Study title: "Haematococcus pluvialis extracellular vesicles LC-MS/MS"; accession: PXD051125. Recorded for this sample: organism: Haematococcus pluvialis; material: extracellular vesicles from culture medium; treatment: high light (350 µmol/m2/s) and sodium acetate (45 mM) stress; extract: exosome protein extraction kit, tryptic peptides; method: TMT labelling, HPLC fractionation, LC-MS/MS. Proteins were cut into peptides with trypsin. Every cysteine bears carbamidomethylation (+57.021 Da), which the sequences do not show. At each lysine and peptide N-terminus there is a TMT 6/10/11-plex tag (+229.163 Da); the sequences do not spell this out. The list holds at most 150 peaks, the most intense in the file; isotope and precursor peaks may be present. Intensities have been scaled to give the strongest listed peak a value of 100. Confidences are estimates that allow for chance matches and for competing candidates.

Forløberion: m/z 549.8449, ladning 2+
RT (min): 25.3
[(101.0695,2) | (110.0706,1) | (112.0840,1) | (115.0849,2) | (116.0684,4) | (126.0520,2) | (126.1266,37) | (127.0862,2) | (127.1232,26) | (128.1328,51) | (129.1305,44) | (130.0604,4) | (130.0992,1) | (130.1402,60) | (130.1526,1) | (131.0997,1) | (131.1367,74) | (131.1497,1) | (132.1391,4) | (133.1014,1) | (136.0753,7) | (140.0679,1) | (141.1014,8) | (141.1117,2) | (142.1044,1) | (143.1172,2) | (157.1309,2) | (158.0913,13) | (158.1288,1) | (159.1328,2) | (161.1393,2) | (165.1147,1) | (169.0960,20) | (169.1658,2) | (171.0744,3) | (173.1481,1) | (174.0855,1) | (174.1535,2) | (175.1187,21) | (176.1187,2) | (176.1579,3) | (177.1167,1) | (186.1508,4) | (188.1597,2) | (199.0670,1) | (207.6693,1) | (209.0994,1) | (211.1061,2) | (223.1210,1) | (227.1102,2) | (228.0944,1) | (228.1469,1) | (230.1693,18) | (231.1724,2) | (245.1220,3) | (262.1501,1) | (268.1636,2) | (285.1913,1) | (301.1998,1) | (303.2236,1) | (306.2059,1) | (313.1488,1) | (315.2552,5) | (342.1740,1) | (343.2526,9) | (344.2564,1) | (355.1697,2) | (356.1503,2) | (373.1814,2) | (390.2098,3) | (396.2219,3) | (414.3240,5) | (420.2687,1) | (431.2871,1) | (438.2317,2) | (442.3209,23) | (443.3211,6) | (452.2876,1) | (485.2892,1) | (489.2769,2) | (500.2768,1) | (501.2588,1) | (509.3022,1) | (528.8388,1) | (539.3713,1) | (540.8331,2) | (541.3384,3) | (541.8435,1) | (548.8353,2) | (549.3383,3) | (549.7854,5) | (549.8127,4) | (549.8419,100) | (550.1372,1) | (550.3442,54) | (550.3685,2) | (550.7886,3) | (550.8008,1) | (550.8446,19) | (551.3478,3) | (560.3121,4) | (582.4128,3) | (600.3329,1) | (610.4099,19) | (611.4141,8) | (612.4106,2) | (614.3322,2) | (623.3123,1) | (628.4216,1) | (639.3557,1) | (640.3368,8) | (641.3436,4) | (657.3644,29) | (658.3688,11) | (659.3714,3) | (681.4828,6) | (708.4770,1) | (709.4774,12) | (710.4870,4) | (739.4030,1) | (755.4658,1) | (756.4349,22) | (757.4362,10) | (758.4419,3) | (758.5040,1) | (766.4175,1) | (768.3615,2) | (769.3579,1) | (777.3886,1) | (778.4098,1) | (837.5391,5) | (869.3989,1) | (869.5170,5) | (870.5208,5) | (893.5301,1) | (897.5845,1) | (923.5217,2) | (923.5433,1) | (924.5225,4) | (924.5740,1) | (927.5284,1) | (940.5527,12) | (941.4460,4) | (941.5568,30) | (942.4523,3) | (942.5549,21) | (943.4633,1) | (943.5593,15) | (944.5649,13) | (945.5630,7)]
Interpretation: IVPAVQSR
Chance of being right: 99%
Modifications: only the fixed ones; Formula: C46[13C]4H88N13[15N]O13; Matched intensity: 73%; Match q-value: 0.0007; Measured neutral mass: 1097.675 Da; Residues the ladder does not order: none
Peaks accounted for: prec^2 = 549.8419, reporter ion = 131.1367, reporter ion = 130.1402, prec^2+i = 550.3442, reporter ion = 128.1328, reporter ion = 129.1305, reporter ion = 126.1266, y(6) = 657.3644, reporter ion = 127.1232, b(2) = 442.3209, y(7) = 756.4349, y(1) = 175.1187, int(PA) = 169.0960, b(4) = 610.4099, cleaved tag = 230.1693, y(1)-NH3 = 158.0913, b(5) = 709.4774, y(6)+i = 658.3688, y(7)+i = 757.4362, b(1) = 343.2526, y(6)-NH3 = 640.3368, b(4)+i = 611.4141, int(PA-CO) = 141.1014, a(5) = 681.4828, b(2)+i = 443.3211, b(6) = 837.5391, a(1) = 315.2552, a(2) = 414.3240, b(5)+i = 710.4870, reporter ion+i = 132.1391, y(5) = 560.3121, y(6)-NH3+i = 641.3436, y(6)+2i = 659.3714, int(PAVQ) = 396.2219, a(4) = 582.4128, y(3) = 390.2098, y(2)-NH3 = 245.1220, y(7)+2i = 758.4419, prec-H2O^2 = 540.8331, y(4) = 489.2769, int(VPA) = 268.1636, y(3)-NH3 = 373.1814, Imm-Q = 101.0695, cleaved tag+i = 231.1724, b(1)+i = 344.2564, y(6)-H2O = 639.3557, b(3) = 539.3713, b(7) = 924.5740, y(2) = 262.1501, y(7)-NH3 = 739.4030, reporter ion = 131.1497, int(PA-CO)+i = 142.1044